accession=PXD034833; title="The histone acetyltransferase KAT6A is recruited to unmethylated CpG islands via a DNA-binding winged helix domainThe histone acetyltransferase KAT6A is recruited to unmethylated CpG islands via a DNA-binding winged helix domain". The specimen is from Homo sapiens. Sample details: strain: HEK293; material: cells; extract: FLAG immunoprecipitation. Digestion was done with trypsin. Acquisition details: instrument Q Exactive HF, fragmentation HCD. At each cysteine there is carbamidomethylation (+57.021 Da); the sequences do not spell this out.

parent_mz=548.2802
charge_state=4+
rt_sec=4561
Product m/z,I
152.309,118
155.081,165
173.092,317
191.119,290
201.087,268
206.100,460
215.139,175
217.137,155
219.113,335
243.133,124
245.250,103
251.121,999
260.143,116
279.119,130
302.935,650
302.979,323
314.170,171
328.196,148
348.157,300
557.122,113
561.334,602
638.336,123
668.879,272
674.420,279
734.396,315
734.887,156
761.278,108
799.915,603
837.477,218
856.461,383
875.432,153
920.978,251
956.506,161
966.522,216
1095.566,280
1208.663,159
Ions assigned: 173.092 is int AE-CO, 191.119 is int FA-CO, 201.087 is int AE, 215.139 is int EI-CO, 219.113 is int FA, 243.133 is int EI, 251.121 is a2, 260.143 is int MK, 279.119 is b2, 314.170 is int AEI, 328.196 is y3-H2O, 348.157 is int FAE, 561.334 is y5, 668.879 is y11^2, 674.420 is y6, 734.396 is y12^2, 799.915 is y13^2, 837.477 is y7, 856.461 is y14^2, 920.978 is y15^2, 956.506 is y16^2, 966.522 is y8, 1095.566 is y9, 1208.663 is y10
Top hit: MFAEIMMKIEEYISKQAK - almost certain, 99%
Molecular formula: C98H160N22O28S3; Theoretical neutral mass: 2189.0935 Da; Share of listed intensity explained: 73%; Bond coverage: 12 of 17; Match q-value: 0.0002; Protein: U4/U6 small nuclear ribonucleoprotein Prp31 (PRPF31, Q8WWY3); Residues whose order the peaks leave open: M1-F2, S14-K18